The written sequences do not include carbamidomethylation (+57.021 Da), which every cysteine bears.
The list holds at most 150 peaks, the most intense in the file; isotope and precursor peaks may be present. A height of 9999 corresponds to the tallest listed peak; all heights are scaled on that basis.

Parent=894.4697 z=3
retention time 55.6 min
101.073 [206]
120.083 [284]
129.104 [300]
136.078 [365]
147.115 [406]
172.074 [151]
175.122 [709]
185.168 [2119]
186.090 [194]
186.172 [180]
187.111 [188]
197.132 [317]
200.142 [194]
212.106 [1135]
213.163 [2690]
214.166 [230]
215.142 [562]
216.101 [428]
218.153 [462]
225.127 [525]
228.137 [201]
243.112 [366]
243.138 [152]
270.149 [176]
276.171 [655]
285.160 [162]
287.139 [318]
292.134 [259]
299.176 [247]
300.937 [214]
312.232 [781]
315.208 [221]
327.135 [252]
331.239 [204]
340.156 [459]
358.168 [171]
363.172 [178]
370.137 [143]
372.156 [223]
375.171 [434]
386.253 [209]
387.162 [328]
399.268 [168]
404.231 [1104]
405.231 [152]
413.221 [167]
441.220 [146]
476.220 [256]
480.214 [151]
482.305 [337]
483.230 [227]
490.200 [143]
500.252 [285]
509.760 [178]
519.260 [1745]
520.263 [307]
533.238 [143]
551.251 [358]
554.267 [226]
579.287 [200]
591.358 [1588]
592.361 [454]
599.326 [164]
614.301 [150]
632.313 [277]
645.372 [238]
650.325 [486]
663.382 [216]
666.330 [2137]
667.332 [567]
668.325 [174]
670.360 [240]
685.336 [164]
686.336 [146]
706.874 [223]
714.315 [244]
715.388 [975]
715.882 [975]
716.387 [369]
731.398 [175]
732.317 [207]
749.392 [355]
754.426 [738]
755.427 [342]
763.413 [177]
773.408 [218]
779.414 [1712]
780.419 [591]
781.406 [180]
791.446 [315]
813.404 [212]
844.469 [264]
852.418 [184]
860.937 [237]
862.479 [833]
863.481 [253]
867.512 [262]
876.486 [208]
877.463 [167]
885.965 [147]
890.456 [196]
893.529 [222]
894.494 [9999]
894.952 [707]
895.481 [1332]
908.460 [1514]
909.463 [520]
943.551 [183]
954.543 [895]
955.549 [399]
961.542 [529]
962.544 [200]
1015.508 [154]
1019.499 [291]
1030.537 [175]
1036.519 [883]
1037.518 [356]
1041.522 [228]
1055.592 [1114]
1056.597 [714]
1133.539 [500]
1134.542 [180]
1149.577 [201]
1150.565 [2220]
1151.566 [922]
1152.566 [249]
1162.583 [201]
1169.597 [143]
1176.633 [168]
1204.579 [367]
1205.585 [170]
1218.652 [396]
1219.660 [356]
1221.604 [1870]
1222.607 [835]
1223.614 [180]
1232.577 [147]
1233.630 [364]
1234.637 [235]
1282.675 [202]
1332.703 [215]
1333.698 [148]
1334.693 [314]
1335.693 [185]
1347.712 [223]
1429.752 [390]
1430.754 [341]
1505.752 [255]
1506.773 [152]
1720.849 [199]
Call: VIVSTYQAVSGAGNLANQELFDQTR
Assignment confidence: 0.99
Molecular formula: C116H185N33O40; Theoretical neutral mass: 2680.3457 Da; Precursor error: +15.5 ppm; Intensity explained: 48%; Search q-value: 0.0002; Residues whose order the peaks leave open: V1-I2, T5-Y6, S10-A12, G13-N14
Peak identities:
175.122,y1
276.171,y2
404.231,y3
519.260,y4
666.330,y5
779.414,y6
908.460,y7
1036.519,y8
1150.565,y9
1221.604,y10
1334.693,y11
1505.752,y13
1720.849,y16
213.163,b2
312.232,b3
399.268,b4
663.382,b6
791.446,b7
862.479,b8
961.542,b9
1176.633,b12
1347.712,b14
890.456,y7-18
1019.499,y8-17
509.760,y8-18^2+
1133.539,y9-17
1204.579,y10-17
852.418,y16-17^2+
482.305,b5-18
645.372,b6-18
844.469,b8-18
185.168,a2
172.074,internal GN
186.090,internal AN
187.111,internal VS
200.142,internal NL-28
216.101,internal SGA
228.137,internal NL
243.112,internal NQ
285.160,internal GNL
292.134,internal YQ
299.176,internal QAV
363.172,internal YQA
372.156,internal NQE
413.221,internal NLAN
480.214,internal STYQ
101.073,immonium Q
120.083,immonium F
136.078,immonium Y
186.172,a2 M+1
214.166,b2 M+1
405.231,y3 M+1
520.263,y4 M+1
667.332,y5 M+1
780.419,y6 M+1
863.481,b8 M+1
909.463,y7 M+1
962.544,b9 M+1
1037.518,y8 M+1
1134.542,y9-17 M+1
1151.566,y9 M+1
1152.566,y9 M+2
1205.585,y10-17 M+1
1222.607,y10 M+1
1223.614,y10 M+2
1335.693,y11 M+1
Likely interfering peptide: ELDPNYTSLYPYLAK [z=2] - y1 147.115, y2 218.153, b2 243.138, y3 331.239, b3 358.168, y5 591.358, y6 754.426, y7 867.512, y8 954.543, y9 1055.592, y10 1218.652, y11 1332.703, y12 1429.752

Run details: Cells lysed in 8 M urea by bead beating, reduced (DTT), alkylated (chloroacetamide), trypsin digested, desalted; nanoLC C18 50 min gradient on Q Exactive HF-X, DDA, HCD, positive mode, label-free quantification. Proteins were subjected to digestion with trypsin. Run on Q Exactive HF-X, fragmented with HCD.